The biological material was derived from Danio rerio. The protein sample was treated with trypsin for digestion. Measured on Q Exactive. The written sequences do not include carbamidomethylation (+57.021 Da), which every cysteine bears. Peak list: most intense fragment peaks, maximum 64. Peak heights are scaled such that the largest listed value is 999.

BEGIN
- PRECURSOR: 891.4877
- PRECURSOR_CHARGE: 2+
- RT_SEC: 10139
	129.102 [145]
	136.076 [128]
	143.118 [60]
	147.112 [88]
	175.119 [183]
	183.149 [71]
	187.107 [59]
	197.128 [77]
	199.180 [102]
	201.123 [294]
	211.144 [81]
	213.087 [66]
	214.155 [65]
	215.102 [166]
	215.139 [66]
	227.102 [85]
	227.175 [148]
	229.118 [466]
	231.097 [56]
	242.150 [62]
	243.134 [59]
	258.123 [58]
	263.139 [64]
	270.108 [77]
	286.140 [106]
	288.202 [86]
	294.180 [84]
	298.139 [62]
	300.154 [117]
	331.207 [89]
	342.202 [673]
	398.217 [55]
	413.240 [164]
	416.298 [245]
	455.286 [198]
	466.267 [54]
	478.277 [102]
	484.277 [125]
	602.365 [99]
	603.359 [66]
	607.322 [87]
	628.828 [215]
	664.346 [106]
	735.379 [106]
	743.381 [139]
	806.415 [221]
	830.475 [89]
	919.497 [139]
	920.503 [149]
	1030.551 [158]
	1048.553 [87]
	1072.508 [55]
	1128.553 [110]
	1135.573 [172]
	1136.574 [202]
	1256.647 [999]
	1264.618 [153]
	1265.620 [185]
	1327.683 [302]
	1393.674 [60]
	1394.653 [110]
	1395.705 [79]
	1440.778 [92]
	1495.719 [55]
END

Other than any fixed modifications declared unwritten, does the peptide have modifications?
None to report.

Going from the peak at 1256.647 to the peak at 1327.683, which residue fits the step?
The spacing comes out at 71.036. That corresponds to alanine (A), residue mass 71.037.

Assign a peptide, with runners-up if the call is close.
DILLAPEAELDADLRK, near certain, 99%

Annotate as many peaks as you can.
1256.647 y11+, 342.202 b3+, 229.118 b2+, 1327.683 y12+, 201.123 a2+, 416.298 y3+, 628.828 y11++, 455.286 b4+, 1030.551 y9+, 227.175 internal IL, 129.102 y1-H2O+, 300.154 internal LDA, 664.346 y12++, 199.180 internal IL-CO, 602.365 y5+, 1440.778 y13+, 830.475 y7+, 147.112 y1+, 227.102 internal PE, 215.139 internal EL-CO, 298.139 internal APE, 243.134 internal EL
Likely interfering peptide: VDATEESELAQEFGVR, charge 2, m/z 890.42; its peaks: 175.119 y1+, 215.102 b2+, 286.140 b3+, 331.207 y3+, 478.277 y4+, 607.322 y5+, 735.379 y6+, 806.415 y7+, 919.497 y8+, 1135.573 y10+, 1264.618 y11+